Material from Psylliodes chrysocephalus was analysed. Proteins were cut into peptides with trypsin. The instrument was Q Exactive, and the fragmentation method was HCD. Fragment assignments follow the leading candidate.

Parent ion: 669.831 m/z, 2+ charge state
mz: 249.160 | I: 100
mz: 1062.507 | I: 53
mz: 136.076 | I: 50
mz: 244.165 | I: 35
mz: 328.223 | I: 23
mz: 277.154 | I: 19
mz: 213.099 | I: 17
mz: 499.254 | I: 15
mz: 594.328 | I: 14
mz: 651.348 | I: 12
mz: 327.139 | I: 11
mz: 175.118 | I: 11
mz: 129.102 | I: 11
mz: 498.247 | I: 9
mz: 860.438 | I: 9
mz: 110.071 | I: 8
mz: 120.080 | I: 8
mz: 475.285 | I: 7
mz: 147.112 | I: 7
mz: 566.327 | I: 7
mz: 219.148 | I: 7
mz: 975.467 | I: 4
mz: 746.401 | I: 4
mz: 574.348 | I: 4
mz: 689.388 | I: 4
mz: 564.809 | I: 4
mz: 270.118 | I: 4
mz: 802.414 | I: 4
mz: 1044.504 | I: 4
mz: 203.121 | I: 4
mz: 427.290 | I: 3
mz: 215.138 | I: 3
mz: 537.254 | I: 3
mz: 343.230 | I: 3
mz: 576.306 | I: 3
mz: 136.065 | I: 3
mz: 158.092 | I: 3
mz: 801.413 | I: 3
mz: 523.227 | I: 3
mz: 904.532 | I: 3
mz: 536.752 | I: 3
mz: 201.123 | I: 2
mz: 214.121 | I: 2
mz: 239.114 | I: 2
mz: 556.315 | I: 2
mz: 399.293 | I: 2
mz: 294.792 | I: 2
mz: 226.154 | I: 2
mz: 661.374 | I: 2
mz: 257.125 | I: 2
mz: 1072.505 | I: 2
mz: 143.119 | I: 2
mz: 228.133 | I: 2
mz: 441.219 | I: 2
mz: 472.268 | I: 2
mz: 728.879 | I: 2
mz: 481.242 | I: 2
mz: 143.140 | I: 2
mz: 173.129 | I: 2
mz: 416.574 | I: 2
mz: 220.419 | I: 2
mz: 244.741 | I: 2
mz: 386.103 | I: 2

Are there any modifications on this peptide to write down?
None to report.

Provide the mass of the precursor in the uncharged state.
The m/z less the proton mass (1.00728), all multiplied by 2, is 1337.647 Da.

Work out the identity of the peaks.
249.160 [a2], 1062.507 [y10], 136.076 [immonium Y], 277.154 [b2], 129.102 [y1-H2O], 860.438 [y8], 475.285 [y4], 147.112 [y1], 975.467 [y9], 746.401 [y7], 574.348 [y5], 689.388 [y6], 1044.504 [y10-H2O], 215.138 [int TL], 343.230 [y3-H2O], 201.123 [int IS], 173.129 [int IS-CO]

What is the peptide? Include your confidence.
* YISDNGDVNTLK (prob. 99%)

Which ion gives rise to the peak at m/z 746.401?
The ion observed at m/z 746.401 is y7. It represents the last 7 residues (GDVNTLK), charge 1+.

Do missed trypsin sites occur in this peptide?
No, none.